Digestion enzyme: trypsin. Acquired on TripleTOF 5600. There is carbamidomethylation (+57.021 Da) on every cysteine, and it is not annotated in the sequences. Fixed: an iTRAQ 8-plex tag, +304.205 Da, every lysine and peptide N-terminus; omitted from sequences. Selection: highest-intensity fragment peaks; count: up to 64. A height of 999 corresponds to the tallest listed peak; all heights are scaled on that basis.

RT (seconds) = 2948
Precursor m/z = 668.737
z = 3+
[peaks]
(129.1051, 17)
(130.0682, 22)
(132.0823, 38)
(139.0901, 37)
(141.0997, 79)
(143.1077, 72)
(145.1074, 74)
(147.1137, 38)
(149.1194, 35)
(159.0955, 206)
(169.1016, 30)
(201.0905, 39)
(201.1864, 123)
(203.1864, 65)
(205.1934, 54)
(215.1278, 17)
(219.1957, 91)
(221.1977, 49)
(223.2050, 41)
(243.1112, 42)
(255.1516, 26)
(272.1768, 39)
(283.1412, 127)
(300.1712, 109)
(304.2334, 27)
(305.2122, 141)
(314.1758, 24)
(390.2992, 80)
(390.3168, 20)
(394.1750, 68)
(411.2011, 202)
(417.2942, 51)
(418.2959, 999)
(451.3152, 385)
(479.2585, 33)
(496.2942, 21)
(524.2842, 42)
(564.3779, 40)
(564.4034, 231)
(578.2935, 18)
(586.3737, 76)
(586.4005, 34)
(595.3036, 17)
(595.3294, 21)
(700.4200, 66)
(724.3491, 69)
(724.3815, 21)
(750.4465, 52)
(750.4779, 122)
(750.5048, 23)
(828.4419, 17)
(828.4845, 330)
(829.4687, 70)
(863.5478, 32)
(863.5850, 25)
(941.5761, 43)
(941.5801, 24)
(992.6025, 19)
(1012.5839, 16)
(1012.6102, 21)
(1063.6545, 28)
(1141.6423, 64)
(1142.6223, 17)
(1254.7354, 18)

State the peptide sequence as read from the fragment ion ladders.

Charge 3+ and m/z 668.737 put the neutral mass of the precursor at 2003.189 Da.

y series, reading in from the C-terminus, initial value water plus a proton (19.018):
y1 451.3152: +432.2974 = K(+304.21)
y2 564.4034: +113.0882 = L/I
y3 750.4779: +186.0745 = W
y5 992.6025: +242.1246 = maybe E + L/I; order not shown
y6 1063.6545: +71.0520 = A
Between the last y ion and the whole peptide (MH+): 940.54 = a gap (residues unknown)

From a start of one proton (1.007), the b ions read from the N-terminal end:
b1 418.2959: +417.2886 = L/I with the terminal +304.21
b(n) 700.4200: +282.1241 = a gap (residues unknown)
b(n) 828.4845: +128.0645 = Q
b(n) 941.5761: +113.0916 = L/I
b(n) 1012.6102: +71.0341 = A
b(n) 1141.6423: +129.0321 = E
b(n) 1254.7354: +113.0931 = L/I
From the last b ion to the whole peptide (MH+ - H2O): 731.45 = a gap (residues unknown)

Sequence with mass gaps: L{282.1241}QLAELWLK. Each L may be isoleucine.

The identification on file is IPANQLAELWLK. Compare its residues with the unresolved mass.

PAN accounts for the 282.1241 gap (calc. 282.133).
The peptide's calculated mass is 2003.203 Da.

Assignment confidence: 0.99
Peak annotations:
m/z 272.1768: int(LW-CO)
m/z 283.1412: int(PAN)
m/z 300.1712: int(LW)
m/z 305.2122: whole tag
m/z 390.2992: a1
m/z 418.2959: b1
m/z 451.3152: y1
m/z 524.2842: int(PANQL)
m/z 564.4034: y2
m/z 700.4200: b4
m/z 750.4779: y3
m/z 828.4845: b5
m/z 941.5761: b6
m/z 992.6025: y5
m/z 1012.6102: b7
m/z 1063.6545: y6
m/z 1141.6423: b8
m/z 1254.7354: b9